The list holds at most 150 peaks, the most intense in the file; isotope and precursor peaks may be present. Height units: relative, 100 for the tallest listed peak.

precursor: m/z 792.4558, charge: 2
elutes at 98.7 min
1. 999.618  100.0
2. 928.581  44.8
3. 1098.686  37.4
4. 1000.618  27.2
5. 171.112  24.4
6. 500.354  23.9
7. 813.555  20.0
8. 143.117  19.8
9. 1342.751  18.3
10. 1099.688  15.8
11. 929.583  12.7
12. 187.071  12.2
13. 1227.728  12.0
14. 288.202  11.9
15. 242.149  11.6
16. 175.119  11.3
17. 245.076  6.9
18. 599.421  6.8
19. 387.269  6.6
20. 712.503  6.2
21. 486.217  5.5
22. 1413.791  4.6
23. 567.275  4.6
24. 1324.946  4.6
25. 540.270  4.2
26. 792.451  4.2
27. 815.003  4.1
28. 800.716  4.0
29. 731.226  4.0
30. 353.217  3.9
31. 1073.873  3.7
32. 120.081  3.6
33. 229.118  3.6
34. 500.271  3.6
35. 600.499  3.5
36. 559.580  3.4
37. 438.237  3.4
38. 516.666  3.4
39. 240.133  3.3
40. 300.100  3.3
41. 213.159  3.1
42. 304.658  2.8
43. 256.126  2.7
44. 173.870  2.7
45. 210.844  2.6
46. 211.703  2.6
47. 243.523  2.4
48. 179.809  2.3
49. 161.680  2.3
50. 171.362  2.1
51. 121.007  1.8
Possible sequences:
  GLADEVADTLVLVIR [99%]
Calculated mass: 1582.8930 Da
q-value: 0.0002
Protein: Phospho-2-dehydro-3-deoxyheptonate aldolase (THSYN_08210, A0A2K8U5T4)
Residues: 77-91
Protein's organism: Candidatus Thiodictyon
Neutral mass: 1582.897 Da
Peak labels: 175.119 = y_1 +R; 288.202 = y_2 +I; 387.269 = y_3 +V; 500.354 = y_4 +L; 599.421 = y_5 +V; 712.503 = y_6 +L; 813.555 = y_7 +T; 928.581 = y_8 +D; 999.618 = y_9 +A; 1098.686 = y_10 +V; 1227.728 = y_11 +E; 1342.751 = y_12 +D; 1413.791 = y_13 +A; 171.112 = b_2 +GL; 242.149 = b_3 +A; 486.217 = b_5 +DE; 567.275 = b_6-H2O; 143.117 = a_2; 792.451 = precursor++; 187.071 = internal AD; 213.159 = internal LV; 229.118 = internal EV; 245.076 = internal DE; 929.583 = y_8 isotope; 1000.618 = y_9 isotope; 1099.688 = y_10 isotope

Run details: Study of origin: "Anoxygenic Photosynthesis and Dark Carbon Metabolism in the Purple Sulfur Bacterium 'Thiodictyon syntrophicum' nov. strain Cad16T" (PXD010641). The sample analysed here came from Candidatus Thiodictyon syntrophicum str. Cad16. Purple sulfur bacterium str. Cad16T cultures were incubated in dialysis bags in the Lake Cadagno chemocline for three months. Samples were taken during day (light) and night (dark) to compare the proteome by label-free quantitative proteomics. The sample: strain: Cad16T; genome: GCA_002813775.1; material: cells from in situ dialysis bag culture; medium: autotrophic Pfennig's medium II; setting: Lake Cadagno chemocline, in situ. The sample was digested using trypsin. The peptide ions were fragmented by HCD; the mass spectrometer was Q Exactive.